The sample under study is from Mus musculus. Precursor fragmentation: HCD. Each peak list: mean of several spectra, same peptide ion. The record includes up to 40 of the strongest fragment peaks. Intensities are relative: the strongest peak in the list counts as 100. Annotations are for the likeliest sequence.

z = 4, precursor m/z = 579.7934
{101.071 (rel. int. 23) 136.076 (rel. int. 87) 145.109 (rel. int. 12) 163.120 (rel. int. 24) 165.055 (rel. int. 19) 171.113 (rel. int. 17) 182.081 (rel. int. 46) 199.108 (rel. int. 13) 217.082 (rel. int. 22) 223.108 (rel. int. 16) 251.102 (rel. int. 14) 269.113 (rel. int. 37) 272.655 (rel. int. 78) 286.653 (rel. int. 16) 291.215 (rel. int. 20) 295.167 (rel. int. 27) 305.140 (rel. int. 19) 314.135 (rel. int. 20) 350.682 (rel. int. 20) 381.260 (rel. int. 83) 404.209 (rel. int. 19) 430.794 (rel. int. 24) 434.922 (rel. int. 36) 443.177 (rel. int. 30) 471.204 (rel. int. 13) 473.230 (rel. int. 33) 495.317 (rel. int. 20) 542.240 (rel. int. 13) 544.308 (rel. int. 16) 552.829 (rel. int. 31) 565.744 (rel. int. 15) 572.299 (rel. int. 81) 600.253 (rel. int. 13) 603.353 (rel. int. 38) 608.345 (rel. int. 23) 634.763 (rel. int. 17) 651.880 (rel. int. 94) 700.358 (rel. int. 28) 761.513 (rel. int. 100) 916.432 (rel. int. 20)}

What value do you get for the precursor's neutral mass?
Multiplying (m/z − 1.00728) by 4 gives a neutral mass of 2315.144 Da.

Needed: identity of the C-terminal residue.
K = lysine.

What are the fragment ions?
- Imm-Q, 101.07
- intact tag, 145.11
- int(PT-CO), 171.11
- int(PT), 199.11
- int(TD), 217.08
- y(1)+, 291.22
- b(1)+, 305.14
- int(TDP), 314.14
- y(4)++, 381.26
- b(2)+, 404.21
- y(5)++, 430.79
- y(9)+++, 434.92
- int(PTDE), 443.18
- b(3)-H3PO4+, 473.23
- y(6)++, 495.32
- int(PTDEV), 542.24
- y(7)++, 552.83
- b(4)-H3PO4+, 572.30
- y(8)++, 603.35
- y(9)++, 651.88
- b(5)-H3PO4+, 700.36
- y(4)+, 761.51
- b(7)-H3PO4+, 916.43

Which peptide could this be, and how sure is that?
1) [iTRAQ4plex]-C[Carbamidomethyl]VS[Phospho]VQTDPTDEVPTK[iTRAQ4plex]K[iTRAQ4plex]	99%